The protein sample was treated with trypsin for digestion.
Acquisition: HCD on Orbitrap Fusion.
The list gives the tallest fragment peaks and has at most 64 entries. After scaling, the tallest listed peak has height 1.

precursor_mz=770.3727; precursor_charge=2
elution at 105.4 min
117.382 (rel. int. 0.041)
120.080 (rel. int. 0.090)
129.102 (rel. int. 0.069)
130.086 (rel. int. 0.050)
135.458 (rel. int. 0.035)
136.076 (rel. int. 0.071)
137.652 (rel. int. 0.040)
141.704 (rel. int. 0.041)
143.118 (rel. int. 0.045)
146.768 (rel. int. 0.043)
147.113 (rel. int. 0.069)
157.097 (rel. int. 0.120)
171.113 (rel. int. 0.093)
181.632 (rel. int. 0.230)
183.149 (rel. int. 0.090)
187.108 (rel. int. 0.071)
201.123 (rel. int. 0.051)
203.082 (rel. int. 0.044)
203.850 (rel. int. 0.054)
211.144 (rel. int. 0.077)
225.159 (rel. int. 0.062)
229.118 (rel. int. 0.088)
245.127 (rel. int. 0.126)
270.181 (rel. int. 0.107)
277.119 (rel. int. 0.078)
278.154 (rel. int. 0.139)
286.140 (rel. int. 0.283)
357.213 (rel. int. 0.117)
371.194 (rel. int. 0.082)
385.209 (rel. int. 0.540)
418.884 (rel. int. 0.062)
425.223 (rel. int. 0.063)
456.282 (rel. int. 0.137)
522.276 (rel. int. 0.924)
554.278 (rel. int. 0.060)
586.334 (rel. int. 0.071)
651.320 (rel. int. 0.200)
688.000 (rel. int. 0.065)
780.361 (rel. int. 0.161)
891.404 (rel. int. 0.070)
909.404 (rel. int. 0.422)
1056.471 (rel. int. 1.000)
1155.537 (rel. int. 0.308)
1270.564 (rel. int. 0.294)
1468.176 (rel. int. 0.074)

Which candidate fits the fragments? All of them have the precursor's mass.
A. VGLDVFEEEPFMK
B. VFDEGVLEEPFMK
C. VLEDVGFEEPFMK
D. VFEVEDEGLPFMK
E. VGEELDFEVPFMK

Option A, VGLDVFEEEPFMK. Matches (b and y ions) = 13 for A, 6 for B, 6 for C, 4 for D and 6 for E.

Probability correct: 99%
Ion assignments:
120.08 imm(F)
129.10 a2
130.09 y1-NH3
143.12 internal GL-CO
147.11 y1
157.10 b2
171.11 internal GL
201.12 internal LD-CO
229.12 internal LD
245.13 internal PF
270.18 b3
277.12 internal FE
278.15 y2
286.14 internal GLD
357.21 a4
385.21 b4
425.22 y3
522.28 y4
651.32 y5
780.36 y6
909.40 y7
1056.47 y8
1155.54 y9
1270.56 y10